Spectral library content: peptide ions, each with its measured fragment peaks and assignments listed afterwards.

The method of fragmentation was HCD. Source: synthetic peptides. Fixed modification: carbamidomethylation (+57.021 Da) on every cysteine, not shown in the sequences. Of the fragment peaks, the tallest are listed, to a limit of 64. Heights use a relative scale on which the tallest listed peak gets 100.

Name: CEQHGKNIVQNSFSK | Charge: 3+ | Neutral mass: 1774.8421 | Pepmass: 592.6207
|Peak|peak_mz|Relative|assignment|
|-----|-----|-----|-----|
|1|102.055|7|immonium E|
|2|110.071|18|immonium H|
|3|120.080|11|immonium F|
|4|127.086|7||
|5|129.102|100|y1-H2O|
|6|130.086|13|y1-NH3|
|7|133.043|19|a1|
|8|136.075|15||
|9|147.113|24|y1|
|10|155.081|8||
|11|159.076|7||
|12|173.127|8||
|13|175.119|9||
|14|186.124|10|internal GK|
|15|204.134|7||
|16|216.134|9|y2-H2O|
|17|233.128|13||
|18|234.122|8||
|19|234.145|14|y2|
|20|239.114|7||
|21|240.134|7||
|22|244.165|11||
|23|251.150|13||
|24|261.122|10||
|25|262.085|15|a2|
|26|290.081|11|b2|
|27|364.164|8||
|28|370.663|8|b6(2+)|
|29|419.171|10|b7-NH3(2+)|
|30|427.682|19|b7(2+)|
|31|461.715|11||
|32|462.223|7||
|33|468.243|9|y4|
|34|470.225|24||
|35|475.714|10|b8-NH3(2+)|
|36|484.224|20|b8(2+)|
|37|511.249|9||
|38|514.710|7||
|39|519.763|17||
|40|520.256|8||
|41|529.308|9||
|42|575.272|8||
|43|582.288|13|y5|
|44|583.285|13||
|45|583.788|13||
|46|584.297|21||
|47|586.612|10||
|48|587.278|16||
|49|679.863|12|y12(2+)|
|50|692.333|11|y6-H2O|
|51|693.319|27|y6-NH3|
|52|710.348|35|y6|
|53|710.835|10||
|54|734.883|7|y13-H2O(2+)|
|55|735.377|9|y13-NH3(2+)|
|56|740.311|11|b6|
|57|809.420|34|y7|
|58|815.422|12||
|59|837.335|8|b7-NH3|
|60|854.361|8|b7|
|61|916.464|8||
|62|922.500|10|y8|
|63|967.416|7||
|64|1036.539|6|y9|
$$$$
Confidence in the match: firm

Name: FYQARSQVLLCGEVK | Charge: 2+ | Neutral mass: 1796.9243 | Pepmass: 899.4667
|Peak|peak_mz|Relative|assignment|
|-----|-----|-----|-----|
|1|101.070|18|immonium Q|
|2|120.081|51|immonium F|
|3|129.102|96|y1-H2O|
|4|130.086|71|y1-NH3|
|5|133.042|29|immonium C(cam)|
|6|136.075|44|immonium Y|
|7|147.113|92|y1|
|8|175.118|18||
|9|183.112|17||
|10|187.071|15|internal GE|
|11|218.059|37|internal CG|
|12|228.169|26|y2-H2O|
|13|235.107|15||
|14|240.134|19||
|15|246.181|88|y2|
|16|251.251|11||
|17|274.121|13|internal LC|
|18|283.143|55|a2|
|19|311.136|24|b2|
|20|315.164|14|internal SQV|
|21|329.093|14|internal CGE-H2O|
|22|347.102|100|internal CGE|
|23|357.213|22|y3-H2O|
|24|368.885|12||
|25|432.246|31|y4|
|26|439.199|18|b3|
|27|452.448|11||
|28|476.758|15||
|29|477.253|15||
|30|486.660|11||
|31|490.750|19|b8(2+)|
|32|533.302|12||
|33|533.797|17||
|34|592.277|39|y5|
|35|649.310|12|b5-NH3|
|36|666.331|19|b5|
|37|687.369|12||
|38|705.357|28|y6|
|39|708.218|12||
|40|766.412|11||
|41|818.438|26|y7|
|42|853.422|15||
|43|881.422|48|b7|
|44|952.499|63|a8|
|45|980.487|90|b8|
|46|1065.594|60||
|47|1066.573|30||
|48|1076.534|11|b9-NH3|
|49|1093.571|98|b9|
|50|1114.567|12||
|51|1178.668|63|a10|
|52|1197.266|11||
|53|1206.669|50|b10|
|54|1257.011|12||
|55|1276.678|13||
|56|1339.725|20||
|57|1423.734|16|b12|
|58|1503.036|11||
|59|1524.776|55||
|60|1525.756|66||
|61|1552.752|48|b13|
|62|1623.865|19||
|63|1624.855|22||
|64|1795.547|13||
$$$$
Confidence in the match: firm

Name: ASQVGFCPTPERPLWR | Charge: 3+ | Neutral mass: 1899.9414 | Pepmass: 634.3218
|Peak|peak_mz|Relative|assignment|
|-----|-----|-----|-----|
|1|101.071|3|immonium Q|
|2|120.081|5|immonium F|
|3|129.066|2||
|4|129.102|7||
|5|136.076|4||
|6|147.113|3||
|7|159.077|2|b2|
|8|159.092|5|immonium W|
|9|175.119|2|y1|
|10|182.081|2||
|11|200.140|2||
|12|201.123|3||
|13|215.139|2||
|14|216.098|3|internal SQ|
|15|243.134|2||
|16|269.124|5|b3-H2O|
|17|287.135|7|b3|
|18|297.108|5||
|19|316.150|1||
|20|358.210|3|a4|
|21|386.203|4|b4|
|22|415.221|3||
|23|415.720|3||
|24|425.215|2|b5-H2O|
|25|427.242|2||
|26|477.271|3|y7(2+)|
|27|508.259|2||
|28|508.760|3||
|29|541.757|3||
|30|563.301|2||
|31|575.628|12||
|32|576.321|15|y9(2+)|
|33|602.322|2||
|34|624.830|2||
|35|625.303|3||
|36|625.833|2||
|37|627.970|2||
|38|628.315|4|parent-H2O(3+)|
|39|647.825|2|y10-NH3(2+)|
|40|656.334|15|y10(2+)|
|41|728.334|3||
|42|729.869|18|y11(2+)|
|43|758.380|100|y12(2+)|
|44|762.417|3||
|45|764.872|2||
|46|770.347|3||
|47|770.440|2||
|48|772.417|2||
|49|773.414|2||
|50|807.914|46|y13(2+)|
|51|820.390|3||
|52|829.432|4||
|53|830.435|5||
|54|853.476|2||
|55|863.432|4|y14-NH3(2+)|
|56|871.489|2||
|57|871.943|7|y14(2+)|
|58|883.432|4||
|59|884.433|5||
|60|936.503|2|y7-NH3|
|61|970.559|2||
|62|1016.515|2||
|63|1085.589|2||
|64|1127.526|1||
$$$$
Confidence in the match: firm

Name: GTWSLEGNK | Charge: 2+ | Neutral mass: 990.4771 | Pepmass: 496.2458
|Peak|peak_mz|Relative|assignment|
|-----|-----|-----|-----|
|1|113.071|7||
|2|120.081|12||
|3|129.102|11|y1-H2O|
|4|130.065|6||
|5|131.082|19|a2|
|6|132.080|2||
|7|147.113|6|y1|
|8|159.076|21|b2|
|9|159.091|64|immonium W|
|10|170.060|3||
|11|181.097|4||
|12|187.087|5||
|13|201.123|5|internal SL|
|14|204.134|7||
|15|209.092|9||
|16|221.129|6||
|17|229.118|2||
|18|249.123|3||
|19|257.091|3||
|20|260.138|3||
|21|261.156|5|y2|
|22|266.091|3||
|23|274.118|6|internal WS|
|24|283.139|3||
|25|299.148|2||
|26|315.165|2|y6-H2O(2+)|
|27|318.177|21|y3|
|28|327.145|15|b3-H2O|
|29|332.192|3||
|30|382.719|4||
|31|394.699|3||
|32|399.693|5||
|33|400.189|3||
|34|403.230|26||
|35|408.207|2|y7-H2O(2+)|
|36|408.698|46|y7-NH3(2+)|
|37|412.185|3||
|38|414.177|5|b4-H2O|
|39|417.211|41|y7(2+)|
|40|429.210|6|y4-H2O|
|41|431.242|3||
|42|432.188|3|b4|
|43|439.197|9||
|44|439.741|8||
|45|447.219|24|y4|
|46|456.714|17||
|47|465.226|4||
|48|478.243|4||
|49|487.240|25|parent-H2O(2+)|
|50|492.316|2||
|51|509.250|3||
|52|516.316|15||
|53|527.260|2|b5-H2O|
|54|552.280|4||
|55|560.304|36|y5|
|56|617.362|12||
|57|629.324|4|y6-H2O|
|58|630.317|3||
|59|647.335|100|y6|
|60|763.401|5||
|61|764.425|10||
|62|815.399|4|y7-H2O|
|63|833.415|59|y7|
|64|844.420|2||
$$$$
Confidence in the match: firm

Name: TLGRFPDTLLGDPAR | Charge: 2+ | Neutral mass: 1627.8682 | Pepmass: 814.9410
|Peak|peak_mz|Relative|assignment|
|-----|-----|-----|-----|
|1|112.087|3|immonium R-NH3|
|2|115.086|2||
|3|120.081|6|immonium F|
|4|129.102|7||
|5|130.086|2||
|6|136.076|2||
|7|141.102|2|internal PA-CO|
|8|147.113|3||
|9|157.109|1|y1-H2O|
|10|158.093|3|y1-NH3|
|11|169.097|5|internal PA|
|12|172.108|3||
|13|175.119|31|y1|
|14|186.123|2||
|15|187.144|12|a2|
|16|197.104|1||
|17|201.123|1||
|18|215.139|7|b2|
|19|229.129|3|y2-NH3|
|20|258.145|1||
|21|263.104|2||
|22|283.178|2||
|23|310.187|2||
|24|314.133|2|internal PDT|
|25|325.196|4|y3-H2O|
|26|326.182|14|y3-NH3|
|27|328.151|3||
|28|343.208|100|y3|
|29|378.128|3||
|30|400.266|2|a4|
|31|411.235|3|b4-NH3|
|32|427.214|2||
|33|428.262|10|b4|
|34|442.238|1||
|35|515.260|2|y5|
|36|530.311|2||
|37|547.333|2|a5|
|38|558.304|2|b5-NH3|
|39|575.329|2|b5|
|40|628.342|3|y6|
|41|712.361|2||
|42|715.430|2||
|43|741.418|1|y7|
|44|743.388|3||
|45|787.410|18|b7|
|46|792.929|5||
|47|842.475|10|y8|
|48|888.457|3|b8|
|49|957.503|2|y9|
|50|973.550|2|a9|
|51|1001.534|2|b9|
|52|1054.551|7|y10|
|53|1086.628|2|a10|
|54|1114.620|2|b10|
|55|1170.658|2||
|56|1171.656|2|b11|
|57|1189.666|2||
|58|1201.622|3|y11|
|59|1214.686|6||
|60|1242.645|5||
|61|1268.682|1||
|62|1286.674|29|b12|
|63|1397.741|1||
|64|1398.714|1||
$$$$
Confidence in the match: firm

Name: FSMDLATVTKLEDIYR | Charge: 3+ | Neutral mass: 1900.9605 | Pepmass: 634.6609
|Peak|peak_mz|Relative|assignment|
|-----|-----|-----|-----|
|1|120.081|39|immonium F|
|2|129.102|2||
|3|136.076|2|immonium Y|
|4|162.091|3||
|5|175.119|1|y1|
|6|199.180|2||
|7|207.113|26|a2|
|8|217.098|2|b2-H2O|
|9|227.176|2||
|10|230.150|1|internal TK|
|11|235.108|31|b2|
|12|247.076|1|internal MD|
|13|334.107|2|internal SMD|
|14|338.185|1|y2|
|15|348.137|5|b3-H2O|
|16|360.157|1|internal MDL|
|17|447.192|1|internal SMDL|
|18|451.267|4|y3|
|19|464.250|2||
|20|468.763|2|y7(2+)|
|21|475.793|2||
|22|481.176|6|b4|
|23|519.286|5|y8(2+)|
|24|521.801|26||
|25|556.628|5|y14(3+)|
|26|566.290|5|y4|
|27|568.818|5|y9(2+)|
|28|576.248|1|b5-H2O|
|29|583.632|2||
|30|592.306|3||
|31|594.259|3|b5|
|32|606.800|2||
|33|619.344|17|y10(2+)|
|34|622.990|2||
|35|625.354|1||
|36|625.850|2||
|37|626.322|1||
|38|628.659|17|parent-H2O(3+)|
|39|645.855|1|y11-H2O(2+)|
|40|654.862|32|y11(2+)|
|41|665.285|1||
|42|691.375|3||
|43|695.336|5|y5|
|44|711.404|19|y12(2+)|
|45|760.411|1|y13-NH3(2+)|
|46|768.918|44|y13(2+)|
|47|782.894|3|b14(2+)|
|48|798.469|1||
|49|808.420|5|y6|
|50|825.433|3|y14-H2O(2+)|
|51|834.438|100|y14(2+)|
|52|835.931|2||
|53|838.945|3||
|54|839.438|3||
|55|854.433|2||
|56|868.949|6|y15-H2O(2+)|
|57|874.962|2||
|58|877.954|57|y15(2+)|
|59|882.944|4||
|60|936.477|3||
|61|937.498|1||
|62|1037.567|3|y8|
|63|1042.599|3||
|64|1049.546|1||
$$$$
Confidence in the match: firm